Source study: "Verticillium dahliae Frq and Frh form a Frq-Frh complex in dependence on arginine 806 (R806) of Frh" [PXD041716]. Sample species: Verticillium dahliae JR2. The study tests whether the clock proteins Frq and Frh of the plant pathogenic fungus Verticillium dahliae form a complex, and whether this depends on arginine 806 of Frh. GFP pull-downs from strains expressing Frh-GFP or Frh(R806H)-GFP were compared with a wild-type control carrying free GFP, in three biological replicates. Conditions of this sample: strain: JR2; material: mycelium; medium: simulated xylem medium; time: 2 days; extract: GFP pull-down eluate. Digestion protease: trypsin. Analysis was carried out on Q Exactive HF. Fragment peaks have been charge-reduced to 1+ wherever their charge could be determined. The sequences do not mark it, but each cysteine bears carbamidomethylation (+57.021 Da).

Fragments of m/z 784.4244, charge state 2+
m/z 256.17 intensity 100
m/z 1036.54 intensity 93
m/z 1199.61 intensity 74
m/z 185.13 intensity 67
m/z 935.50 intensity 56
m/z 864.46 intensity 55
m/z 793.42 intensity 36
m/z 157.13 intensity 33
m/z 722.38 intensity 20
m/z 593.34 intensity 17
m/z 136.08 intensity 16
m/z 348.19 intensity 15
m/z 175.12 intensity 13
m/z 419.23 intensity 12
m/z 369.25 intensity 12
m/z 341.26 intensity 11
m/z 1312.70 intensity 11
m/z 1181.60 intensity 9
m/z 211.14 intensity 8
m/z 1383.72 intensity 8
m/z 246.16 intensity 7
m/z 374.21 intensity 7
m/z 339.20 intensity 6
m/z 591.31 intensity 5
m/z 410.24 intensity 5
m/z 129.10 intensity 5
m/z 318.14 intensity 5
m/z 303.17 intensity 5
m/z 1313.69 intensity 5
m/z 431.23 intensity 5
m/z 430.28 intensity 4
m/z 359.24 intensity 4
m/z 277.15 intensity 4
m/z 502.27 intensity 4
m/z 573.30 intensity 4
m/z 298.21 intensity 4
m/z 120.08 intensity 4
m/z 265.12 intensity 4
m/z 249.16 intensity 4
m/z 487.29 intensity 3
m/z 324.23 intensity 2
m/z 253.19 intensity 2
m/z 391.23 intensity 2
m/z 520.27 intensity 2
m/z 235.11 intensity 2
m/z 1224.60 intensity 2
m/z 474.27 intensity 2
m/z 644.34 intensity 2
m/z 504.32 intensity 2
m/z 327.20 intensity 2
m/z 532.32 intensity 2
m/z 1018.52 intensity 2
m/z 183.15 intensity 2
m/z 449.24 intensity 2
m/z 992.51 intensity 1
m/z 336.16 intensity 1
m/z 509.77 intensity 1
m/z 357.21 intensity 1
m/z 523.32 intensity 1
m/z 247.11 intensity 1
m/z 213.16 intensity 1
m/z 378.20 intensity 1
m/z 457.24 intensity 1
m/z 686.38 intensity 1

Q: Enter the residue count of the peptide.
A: Length: 15 residues.

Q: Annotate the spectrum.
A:
175.12 → y_1 +R
246.16 → y_2 +A
359.24 → y_3 +L
430.28 → y_4 +A
593.34 → y_5 +Y
722.38 → y_6 +E
793.42 → y_7 +A
864.46 → y_8 +A
935.50 → y_9 +A
1036.54 → y_10 +T
1199.61 → y_11 +Y
1383.72 → y_13 +AL
185.13 → b_2 +AL
256.17 → b_3 +A
369.25 → b_4 +L
532.32 → b_5 +Y
509.77 → y_10-H2O++
1181.60 → y_11-H2O
157.13 → a_2
341.26 → a_4
504.32 → a_5
235.11 → internal YA
247.11 → internal YT-H2O
249.16 → internal LY-CO
265.12 → internal YT
277.15 → internal LY
298.21 → internal LAL
318.14 → internal YTA-H2O
336.16 → internal YTA
348.19 → internal ALY
378.20 → internal LYT
419.23 → internal YALA
449.24 → internal ALYT
136.08 → imm. Y

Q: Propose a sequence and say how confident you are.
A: ALALYTAAAEYALAR (confident, 99%)